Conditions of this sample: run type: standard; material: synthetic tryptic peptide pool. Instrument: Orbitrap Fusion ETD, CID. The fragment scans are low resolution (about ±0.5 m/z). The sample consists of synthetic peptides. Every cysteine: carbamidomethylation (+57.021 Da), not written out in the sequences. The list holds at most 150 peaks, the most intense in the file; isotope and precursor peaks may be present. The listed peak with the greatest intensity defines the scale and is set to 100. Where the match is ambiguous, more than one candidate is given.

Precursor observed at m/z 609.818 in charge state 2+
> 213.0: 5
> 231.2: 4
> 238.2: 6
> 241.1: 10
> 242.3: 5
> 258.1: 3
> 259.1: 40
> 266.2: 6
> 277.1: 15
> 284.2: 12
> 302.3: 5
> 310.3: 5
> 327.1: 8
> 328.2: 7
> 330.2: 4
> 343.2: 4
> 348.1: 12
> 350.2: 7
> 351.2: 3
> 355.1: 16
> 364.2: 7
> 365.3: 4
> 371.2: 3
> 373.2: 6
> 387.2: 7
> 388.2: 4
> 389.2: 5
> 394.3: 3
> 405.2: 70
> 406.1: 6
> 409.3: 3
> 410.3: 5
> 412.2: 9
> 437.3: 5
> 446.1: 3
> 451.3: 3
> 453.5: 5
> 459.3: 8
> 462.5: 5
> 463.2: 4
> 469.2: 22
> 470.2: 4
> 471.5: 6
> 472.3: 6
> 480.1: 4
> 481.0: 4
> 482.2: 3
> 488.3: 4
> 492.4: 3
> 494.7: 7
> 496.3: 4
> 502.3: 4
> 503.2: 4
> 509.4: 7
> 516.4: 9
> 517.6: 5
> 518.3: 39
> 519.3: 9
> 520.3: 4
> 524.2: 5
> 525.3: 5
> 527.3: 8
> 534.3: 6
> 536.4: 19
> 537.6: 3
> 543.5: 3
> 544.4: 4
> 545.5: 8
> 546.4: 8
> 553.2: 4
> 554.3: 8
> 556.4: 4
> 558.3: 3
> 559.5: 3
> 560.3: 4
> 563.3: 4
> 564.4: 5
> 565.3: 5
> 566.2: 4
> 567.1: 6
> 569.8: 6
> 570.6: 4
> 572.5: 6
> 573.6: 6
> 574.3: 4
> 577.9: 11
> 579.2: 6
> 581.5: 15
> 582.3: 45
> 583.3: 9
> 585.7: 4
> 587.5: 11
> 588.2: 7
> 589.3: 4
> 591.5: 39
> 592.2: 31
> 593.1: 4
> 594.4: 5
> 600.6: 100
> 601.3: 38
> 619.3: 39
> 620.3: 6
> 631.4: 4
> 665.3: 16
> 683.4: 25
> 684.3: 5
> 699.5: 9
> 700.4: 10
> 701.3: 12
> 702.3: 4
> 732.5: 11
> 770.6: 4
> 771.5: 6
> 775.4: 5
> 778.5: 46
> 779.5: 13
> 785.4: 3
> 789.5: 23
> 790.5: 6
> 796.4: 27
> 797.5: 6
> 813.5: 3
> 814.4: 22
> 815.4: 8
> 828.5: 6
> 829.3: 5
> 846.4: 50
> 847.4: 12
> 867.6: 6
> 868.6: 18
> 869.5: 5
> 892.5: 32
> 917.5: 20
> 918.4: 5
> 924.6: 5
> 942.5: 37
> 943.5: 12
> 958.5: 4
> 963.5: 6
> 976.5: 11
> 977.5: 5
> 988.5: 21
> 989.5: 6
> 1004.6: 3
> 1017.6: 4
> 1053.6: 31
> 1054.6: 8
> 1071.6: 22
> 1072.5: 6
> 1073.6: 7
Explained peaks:
ion	m/z
p-18^2	600.6
y(3)	405.2
y(8)	846.4
b(7)-18	582.3
y(2)-18	259.1
y(4)	518.3
y(5)	619.3
b(10)	942.5
b(11)-18	1053.6
b(9)-18	796.4
b(8)-18	683.4
y(7)	789.5
b(6)-18	469.2
b(9)	814.4
b(11)	1071.6
y(10)	988.5
y(9)	917.5
b(11)^2 or y(11)-18^2	536.4
b(4)-18	355.1
y(2)	277.1
y(8) isotope	847.4
b(8)	701.3
b(10) isotope	943.5
b(3)-18	284.2
y(6)	732.5
b(5)-18	412.2
b(7)-18 isotope	583.3
y(4) isotope	519.3
b(9) isotope	815.4
y(5) isotope	620.3
y(3) isotope	406.1
y(7) isotope	790.5
b(4)	373.2
b(9)-18 isotope	797.5
y(8)-18	828.5
y(10) isotope	989.5
b(8)-18 isotope	684.3
y(9) isotope	918.4
b(2)-18	213.0
b(2)	231.2
b(6)-18 isotope	470.2
b(8) isotope	702.3
Rank 1: ETAAGGLTLKEE
Posterior probability: 0.99
Also possible: none
Modifications: none | Bond coverage: 10 of 11 | Measured neutral mass: 1217.621 Da | Peptide ends: one end was not made by the enzyme | Order not fixed by the main ion series: E1-T2